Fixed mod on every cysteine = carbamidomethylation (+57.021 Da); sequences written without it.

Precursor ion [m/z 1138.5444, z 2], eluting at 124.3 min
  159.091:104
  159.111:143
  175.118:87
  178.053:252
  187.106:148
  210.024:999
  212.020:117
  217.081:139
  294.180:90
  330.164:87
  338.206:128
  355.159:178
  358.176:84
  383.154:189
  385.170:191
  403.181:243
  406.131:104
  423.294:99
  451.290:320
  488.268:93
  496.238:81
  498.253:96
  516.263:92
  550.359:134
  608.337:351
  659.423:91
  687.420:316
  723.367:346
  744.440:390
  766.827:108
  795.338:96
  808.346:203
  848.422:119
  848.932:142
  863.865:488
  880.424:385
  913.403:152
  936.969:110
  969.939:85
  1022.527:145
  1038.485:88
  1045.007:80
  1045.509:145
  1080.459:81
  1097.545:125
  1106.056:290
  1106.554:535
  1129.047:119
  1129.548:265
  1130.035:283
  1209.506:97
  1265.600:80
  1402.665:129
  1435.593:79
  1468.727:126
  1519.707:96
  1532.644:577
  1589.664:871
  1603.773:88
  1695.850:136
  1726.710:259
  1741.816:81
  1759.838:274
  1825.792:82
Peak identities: 175.118 is y1 +R; 808.346 is y6; 1209.506 is y10; 1435.593 is y12 +PE; 1532.644 is y13 +P; 766.827 is y13^2+; 1589.664 is y14 +G; 795.338 is y14^2+; 1726.710 is y15 +H; 863.865 is y15^2+; 1825.792 is y16 +V; 913.403 is y16^2+; 969.939 is y17^2+ +I; 338.206 is b3 +[Gln->pyro-Glu]-QLI; 451.290 is b4 +I; 550.359 is b5 +V; 687.420 is b6 +H; 744.440 is b7 +G; 1468.727 is b14; 423.294 is a4; 659.423 is a6; 1129.548 is parent-H2O^2+; 1130.035 is parent-NH3^2+; 385.170 is internal-PEAS
Ranked matches: {"[Gln->pyro-Glu]-QLIIVHGPPEASQDLAECCR": "probable, 90%"}
PTMs: cyclisation to pyroglutamate on the N-terminus; Precursor neutral mass: 2275.074 Da; Order taken from the database: Q1-I3, P9-E10, A11-D14, L15-C19

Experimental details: The study covers Homo sapiens and Mus musculus. The sample was digested using trypsin. Note that the instrument was Q Exactive.